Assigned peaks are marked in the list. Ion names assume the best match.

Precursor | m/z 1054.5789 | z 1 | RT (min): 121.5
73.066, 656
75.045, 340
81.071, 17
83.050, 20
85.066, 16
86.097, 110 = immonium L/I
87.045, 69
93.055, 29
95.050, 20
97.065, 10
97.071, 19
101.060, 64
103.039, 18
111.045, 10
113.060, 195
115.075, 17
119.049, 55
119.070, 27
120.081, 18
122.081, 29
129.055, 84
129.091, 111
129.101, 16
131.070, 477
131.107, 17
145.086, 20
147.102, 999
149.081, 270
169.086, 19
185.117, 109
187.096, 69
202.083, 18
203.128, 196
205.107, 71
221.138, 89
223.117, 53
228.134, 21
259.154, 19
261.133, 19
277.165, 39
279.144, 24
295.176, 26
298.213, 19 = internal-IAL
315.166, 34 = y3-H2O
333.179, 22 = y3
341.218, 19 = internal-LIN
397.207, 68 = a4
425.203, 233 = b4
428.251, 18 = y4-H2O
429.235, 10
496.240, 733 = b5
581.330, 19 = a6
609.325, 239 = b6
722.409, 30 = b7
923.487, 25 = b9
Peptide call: (pyro)-QEAIALINSL [0.99]
Error: +0.9 ppm | Explained intensity: 26% | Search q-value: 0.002 | From protein: Glucose-induced degradation protein 8 homolog (GID8, Q9NWU2) | Position in protein: 80-89 | Organism: Homo sapiens | Neutral mass: 1053.572 Da | Order not fixed by the main ion series: Q1-I4, N8-S9

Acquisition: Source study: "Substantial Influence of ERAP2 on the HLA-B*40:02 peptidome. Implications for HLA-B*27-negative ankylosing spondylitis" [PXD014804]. Species: Homo sapiens. Sample details: strain: HMy2.C1R transfected with HLA-B*40:02; material: B lymphoblastoid cells; extract: HLA class I-bound peptides (W6/32 immunoaffinity, acid elution). Data were acquired on peptides that had not been treated with a protease. Instrument = Q Exactive; fragmentation = HCD.